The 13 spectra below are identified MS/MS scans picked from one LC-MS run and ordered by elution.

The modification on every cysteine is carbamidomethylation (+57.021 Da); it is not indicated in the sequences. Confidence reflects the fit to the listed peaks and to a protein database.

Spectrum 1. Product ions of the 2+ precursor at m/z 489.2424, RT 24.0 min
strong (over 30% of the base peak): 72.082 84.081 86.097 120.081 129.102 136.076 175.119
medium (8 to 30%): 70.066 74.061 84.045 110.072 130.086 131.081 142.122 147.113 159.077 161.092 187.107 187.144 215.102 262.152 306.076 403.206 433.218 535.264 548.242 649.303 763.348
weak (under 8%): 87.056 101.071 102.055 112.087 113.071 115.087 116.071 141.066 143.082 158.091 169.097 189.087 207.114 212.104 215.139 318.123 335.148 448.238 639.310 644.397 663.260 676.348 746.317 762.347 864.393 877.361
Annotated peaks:
mz,ion
86.097,immonium L/I
175.119,y1
74.061,immonium T
763.348,y6
187.144,a2
649.303,y5
535.264,y4
87.056,immonium N
318.123,y2-NH3
864.393,y7
335.148,y2
448.238,y3
215.139,b2
158.091,y1-NH3
112.087,immonium R-NH3
746.317,y6-NH3
Interpretation: LTNNSICR
Match probability: 0.90
Neutral mass: 976.470 Da

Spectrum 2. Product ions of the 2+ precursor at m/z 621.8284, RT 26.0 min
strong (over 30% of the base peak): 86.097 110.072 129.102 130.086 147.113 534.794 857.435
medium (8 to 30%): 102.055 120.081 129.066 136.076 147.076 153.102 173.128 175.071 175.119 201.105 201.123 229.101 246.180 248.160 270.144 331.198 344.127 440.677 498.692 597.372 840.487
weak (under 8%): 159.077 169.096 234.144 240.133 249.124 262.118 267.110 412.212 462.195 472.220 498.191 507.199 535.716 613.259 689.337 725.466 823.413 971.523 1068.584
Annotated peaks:
mz,ion
129.102,y1-H2O
147.113,y1
86.097,immonium L/I
130.086,y1-NH3
110.072,immonium H
534.794,y9++
147.076,a2
246.180,y2
201.105,int. PM-CO
175.071,b2
840.487,y7
344.127,int. PMD
229.101,int. PM
597.372,y5
971.523,y8
1068.584,y9
725.466,y6
472.220,int. PMDK
Interpretation: SSPMDKHTLVK
Match probability: 0.99
Neutral mass: 1241.642 Da

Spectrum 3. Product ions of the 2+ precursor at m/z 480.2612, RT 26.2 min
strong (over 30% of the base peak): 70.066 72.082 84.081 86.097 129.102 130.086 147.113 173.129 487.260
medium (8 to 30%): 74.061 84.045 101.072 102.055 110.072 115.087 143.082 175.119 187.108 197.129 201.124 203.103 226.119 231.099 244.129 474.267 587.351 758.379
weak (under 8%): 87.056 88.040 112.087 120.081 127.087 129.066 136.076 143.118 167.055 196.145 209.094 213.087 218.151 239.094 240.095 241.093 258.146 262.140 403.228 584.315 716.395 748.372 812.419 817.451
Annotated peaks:
mz,ion
86.097,immonium L/I
84.081,immonium K-NH3
129.102,y1-H2O
147.113,y1
130.086,y1-NH3
115.087,a2
74.061,immonium T
84.045,immonium E-H2O
587.351,y6
143.082,b2
226.119,b3-H2O
474.267,y5
102.055,immonium E
201.124,y2-NH3
244.129,b3
716.395,y7
218.151,y2
403.228,y4
87.056,immonium N
Interpretation: AATELANAAK
Match probability: 0.99
Neutral mass: 958.508 Da

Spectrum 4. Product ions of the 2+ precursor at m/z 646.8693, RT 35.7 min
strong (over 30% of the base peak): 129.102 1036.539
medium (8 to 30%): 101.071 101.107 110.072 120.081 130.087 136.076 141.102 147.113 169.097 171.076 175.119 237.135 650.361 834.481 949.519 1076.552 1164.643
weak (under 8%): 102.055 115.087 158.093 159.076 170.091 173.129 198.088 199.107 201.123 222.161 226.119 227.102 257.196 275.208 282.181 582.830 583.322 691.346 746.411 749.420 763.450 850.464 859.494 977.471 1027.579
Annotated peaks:
mz,ion
1036.539,y9
175.119,y1
834.481,y7
101.071,immonium Q
120.081,immonium F
650.361,y5
1164.643,y10
949.519,y8
101.107,a1
257.196,b2
763.450,y6
158.093,y1-NH3
746.411,y6-NH3
582.830,y10++
Interpretation: KKSDALTVQFR
Match probability: 0.99
Protein's organism: Arabidopsis thaliana
Neutral mass: 1291.724 Da

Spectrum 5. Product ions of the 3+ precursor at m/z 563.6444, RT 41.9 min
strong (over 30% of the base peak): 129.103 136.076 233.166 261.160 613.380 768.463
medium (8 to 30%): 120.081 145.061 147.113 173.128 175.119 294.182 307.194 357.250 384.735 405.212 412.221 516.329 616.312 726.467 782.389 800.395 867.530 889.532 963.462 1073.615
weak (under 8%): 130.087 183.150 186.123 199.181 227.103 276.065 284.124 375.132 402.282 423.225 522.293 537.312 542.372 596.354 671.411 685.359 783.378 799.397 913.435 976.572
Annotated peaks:
mz,ion
613.380,y5
136.076,immonium Y
175.119,y1
616.312,b5
800.395,b7
1073.615,y9
782.389,b7-H2O
307.194,y5++
516.329,y4
726.467,y6
963.462,b8
889.532,y7
537.312,y9++
596.354,y5-NH3
276.065,int. CD
783.378,b7-NH3
375.132,int. VCD
976.572,y8
402.282,y3
Interpretation: KIVCDPSYLPNKVR
Match probability: 0.99
Protein's organism: Arabidopsis thaliana
Neutral mass: 1687.911 Da

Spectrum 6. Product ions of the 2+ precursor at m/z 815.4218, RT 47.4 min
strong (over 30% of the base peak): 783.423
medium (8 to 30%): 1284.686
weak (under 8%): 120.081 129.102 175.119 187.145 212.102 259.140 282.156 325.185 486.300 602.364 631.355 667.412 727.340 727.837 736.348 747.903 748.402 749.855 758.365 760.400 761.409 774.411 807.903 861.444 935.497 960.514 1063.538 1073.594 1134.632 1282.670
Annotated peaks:
mz,ion
783.423,p-CH4SO++
1284.686,y12
175.119,y1
282.156,b2-CH4SO
631.355,y6
861.444,y8
960.514,y9
935.497,b8-CH4SO
760.400,y7
259.140,y2-NH3
1073.594,y10
Interpretation: (ac)-M(ox)RPNIVTEAGVQTR
Match probability: 0.99
Protein's organism: Arabidopsis thaliana
Neutral mass: 1628.829 Da

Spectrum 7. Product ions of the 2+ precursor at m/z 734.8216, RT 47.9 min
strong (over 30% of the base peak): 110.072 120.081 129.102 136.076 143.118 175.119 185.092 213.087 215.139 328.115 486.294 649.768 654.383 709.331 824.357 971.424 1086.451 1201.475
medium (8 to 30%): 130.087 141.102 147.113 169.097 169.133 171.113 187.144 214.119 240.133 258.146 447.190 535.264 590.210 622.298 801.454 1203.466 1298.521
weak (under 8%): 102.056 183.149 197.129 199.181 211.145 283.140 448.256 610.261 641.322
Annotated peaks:
mz,ion
328.115,int. PDD
709.331,y6
1201.475,y10
824.357,y7
213.087,int. PD
1086.451,y9
120.081,immonium F
971.424,y8
185.092,int. PD-CO
649.768,y11++
143.118,a2
622.298,y5
1298.521,y11
169.097,int. AP
590.210,int. PDDFD
171.113,b2
141.102,int. AP-CO
535.264,y4
Interpretation: VAPDDFDSSCTRV
Match probability: 0.99
Neutral mass: 1467.629 Da

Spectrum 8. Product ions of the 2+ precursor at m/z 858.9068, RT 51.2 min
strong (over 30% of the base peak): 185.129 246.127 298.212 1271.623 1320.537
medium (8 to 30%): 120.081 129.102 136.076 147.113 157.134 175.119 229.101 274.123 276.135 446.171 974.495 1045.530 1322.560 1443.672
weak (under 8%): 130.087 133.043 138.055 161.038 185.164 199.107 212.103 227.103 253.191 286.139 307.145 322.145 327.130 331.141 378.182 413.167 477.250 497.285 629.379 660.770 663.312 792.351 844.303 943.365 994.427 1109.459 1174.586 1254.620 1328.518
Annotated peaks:
mz,ion
185.129,b2
298.212,b3
1320.537,y12
129.102,y1-H2O
157.134,a2
147.113,y1
307.145,y2
133.043,immonium C(cam)
663.312,y6
378.182,y3
660.770,y12++
327.130,int. PND
792.351,y7
994.427,y9
331.141,int. VAC
1109.459,y10
477.250,y4
286.139,int. GEV
130.087,y1-NH3
Interpretation: ALLVPNDSDEGEVACK
Match probability: 0.99
Neutral mass: 1715.799 Da

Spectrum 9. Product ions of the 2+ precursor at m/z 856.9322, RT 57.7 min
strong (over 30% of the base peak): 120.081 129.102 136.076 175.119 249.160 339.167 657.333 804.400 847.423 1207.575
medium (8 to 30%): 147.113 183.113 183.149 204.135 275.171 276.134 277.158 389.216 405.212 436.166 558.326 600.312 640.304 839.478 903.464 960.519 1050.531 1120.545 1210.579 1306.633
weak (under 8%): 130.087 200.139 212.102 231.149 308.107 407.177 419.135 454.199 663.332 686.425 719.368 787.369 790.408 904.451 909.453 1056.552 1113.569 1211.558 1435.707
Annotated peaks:
mz,ion
129.102,y1-H2O
657.333,y7
804.400,y8
120.081,immonium F
1210.579,y11
1306.633,b11-H2O
600.312,y6
204.135,y2
147.113,y1
436.166,int. FQC
640.304,y7-NH3
1050.531,y10
275.171,y3
389.216,y4
903.464,y9
407.177,int. CFV
130.087,y1-NH3
787.369,y8-NH3
1113.569,b9
663.332,b5
1056.552,b8
909.453,b7
Interpretation: KVFQCFVFGPNNAGK
Match probability: 0.99
Neutral mass: 1711.850 Da

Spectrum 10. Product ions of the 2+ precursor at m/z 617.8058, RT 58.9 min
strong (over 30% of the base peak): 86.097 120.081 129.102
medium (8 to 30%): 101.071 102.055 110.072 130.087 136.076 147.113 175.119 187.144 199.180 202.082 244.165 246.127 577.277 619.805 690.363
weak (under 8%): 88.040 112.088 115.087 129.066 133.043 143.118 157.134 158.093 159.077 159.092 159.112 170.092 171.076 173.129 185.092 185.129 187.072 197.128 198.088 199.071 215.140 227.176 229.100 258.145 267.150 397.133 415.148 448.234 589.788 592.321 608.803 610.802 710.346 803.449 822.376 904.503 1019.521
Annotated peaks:
mz,ion
86.097,immonium L/I
175.119,y1
690.363,y5
101.071,a1
577.277,y4
102.055,immonium E
803.449,y6
158.093,y1-NH3
133.043,immonium C(cam)
199.071,b2-NH3
1019.521,y8
198.088,b2-H2O
415.148,b4-NH3
448.234,y3
88.040,immonium D
112.088,immonium R-NH3
608.803,p-H2O++
Interpretation: QSDTLLECLR
Match probability: 0.99
Neutral mass: 1233.597 Da

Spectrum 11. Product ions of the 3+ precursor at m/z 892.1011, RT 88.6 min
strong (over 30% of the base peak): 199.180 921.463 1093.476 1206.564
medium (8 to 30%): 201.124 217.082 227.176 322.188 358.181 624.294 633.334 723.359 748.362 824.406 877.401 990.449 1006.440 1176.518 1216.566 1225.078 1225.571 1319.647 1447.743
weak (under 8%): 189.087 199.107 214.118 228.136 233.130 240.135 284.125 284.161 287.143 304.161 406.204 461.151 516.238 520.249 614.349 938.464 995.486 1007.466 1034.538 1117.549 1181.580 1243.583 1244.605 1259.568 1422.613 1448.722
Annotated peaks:
mz,ion
921.463,y8
624.294,y5
824.406,y7
723.359,y6
358.181,int. M(ox)IP
284.161,b3-H2O
1034.538,y9
189.087,b2
1243.583,y23++
614.349,b6
1181.580,y10
Interpretation: TSLVNVVATGGYSEDM(ox)IPTVGFNMR
Match probability: 0.90
Neutral mass: 2673.281 Da

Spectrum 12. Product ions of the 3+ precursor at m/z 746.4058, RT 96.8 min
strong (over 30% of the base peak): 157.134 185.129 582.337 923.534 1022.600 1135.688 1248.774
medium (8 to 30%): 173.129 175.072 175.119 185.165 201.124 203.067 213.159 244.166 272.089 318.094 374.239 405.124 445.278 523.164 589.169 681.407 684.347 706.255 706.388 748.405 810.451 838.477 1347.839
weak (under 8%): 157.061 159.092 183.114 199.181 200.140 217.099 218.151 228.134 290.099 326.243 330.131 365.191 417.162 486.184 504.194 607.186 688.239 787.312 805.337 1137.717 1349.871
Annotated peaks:
mz,ion
157.134,a2
1022.600,y10
923.534,y9
1135.688,y11
582.337,y6
1248.774,y12
185.129,b2
810.451,y8
681.407,y7
1347.839,y13
445.278,y5
244.166,a3
203.067,int. SD
405.124,int. DSSD
318.094,int. SDD
201.124,y2-NH3
185.165,int. VL-CO
272.089,int. SDS-H2O
213.159,int. VL
374.239,y4
175.072,int. SS
417.162,int. SDDV
330.131,int. DDV
290.099,int. SDS
200.140,y2-H2O
365.191,int. VHAG
218.151,y2
228.134,int. AGV
157.061,int. SS-H2O
326.243,int. VLL
Interpretation: ALSDSSDDVVLLVLEVHAGVAK
Match probability: 0.99
Neutral mass: 2236.196 Da

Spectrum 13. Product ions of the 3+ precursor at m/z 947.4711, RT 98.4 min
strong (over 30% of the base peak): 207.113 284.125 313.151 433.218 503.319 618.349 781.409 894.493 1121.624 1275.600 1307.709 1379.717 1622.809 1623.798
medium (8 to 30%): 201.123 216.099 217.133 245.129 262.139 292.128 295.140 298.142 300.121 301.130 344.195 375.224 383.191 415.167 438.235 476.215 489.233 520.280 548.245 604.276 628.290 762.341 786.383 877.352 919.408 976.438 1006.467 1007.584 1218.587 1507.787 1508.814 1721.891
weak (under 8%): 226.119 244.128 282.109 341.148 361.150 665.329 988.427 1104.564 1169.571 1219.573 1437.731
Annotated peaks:
mz,ion
894.493,y7
781.409,y6
1121.624,y9
503.319,y4
313.151,int. PSQ
618.349,y5
1307.709,y10
1622.809,y13
1007.584,y8
1721.891,y14
295.140,int. PSQ-H2O
292.128,int. QY
1507.787,y12
201.123,b2
375.224,y3
262.139,y2
298.142,b3-H2O
604.276,int. PSQYQ
216.099,int. SQ
300.121,int. SDP
301.130,int. WN
1218.587,b11
476.215,int. PSQY
520.280,int. IYDK
628.290,b6
1006.467,b9
919.408,b8
988.427,b9-H2O
244.128,y2-H2O
282.109,int. SDP-H2O
Interpretation: LSDPSQYQSIVDAEWNIIYDKLDK
Match probability: 0.99
Protein's organism: Arabidopsis thaliana
Neutral mass: 2839.391 Da

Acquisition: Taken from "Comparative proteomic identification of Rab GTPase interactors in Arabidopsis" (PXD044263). The origin of the sample is Arabidopsis thaliana. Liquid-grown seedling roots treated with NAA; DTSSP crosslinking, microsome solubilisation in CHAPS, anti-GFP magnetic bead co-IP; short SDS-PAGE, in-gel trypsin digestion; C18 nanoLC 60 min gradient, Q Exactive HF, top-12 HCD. Sample details: strain: Col-0; material: roots; treatment: naphthyl acetic acid; dose: 5 µM; time: 3 days after treatment (17 days growth); medium: 0.3x Murashige and Skoog, 1% sucrose, liquid; extract: anti-GFP co-immunoprecipitation of crosslinked microsomes. Protein digestion was performed with trypsin.